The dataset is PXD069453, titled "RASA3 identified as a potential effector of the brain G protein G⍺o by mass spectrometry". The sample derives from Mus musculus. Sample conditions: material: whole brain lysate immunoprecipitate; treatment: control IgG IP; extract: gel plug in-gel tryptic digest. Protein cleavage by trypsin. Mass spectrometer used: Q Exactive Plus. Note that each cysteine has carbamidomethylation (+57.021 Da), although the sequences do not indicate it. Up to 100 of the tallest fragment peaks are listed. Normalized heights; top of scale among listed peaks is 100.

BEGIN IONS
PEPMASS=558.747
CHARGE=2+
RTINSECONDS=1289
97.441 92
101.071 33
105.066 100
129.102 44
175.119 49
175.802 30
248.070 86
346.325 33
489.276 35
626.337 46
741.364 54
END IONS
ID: SCQDHLNSR (prob. 0.99)
PTMs: only the fixed ones | Calculated monoisotopic mass: 1115.4778 Da | Explained intensity: 50% | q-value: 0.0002 | Protein match: Spectrin beta chain (Sptbn4, Q8VIE5) | Neutral mass: 1115.479 Da | Order taken from the database: S1-C2, L6-S8
Assignments: 248.070: b2 | 741.364: y6 | 175.119: y1 | 626.337: y5 | 489.276: y4 | 101.071: Imm-Q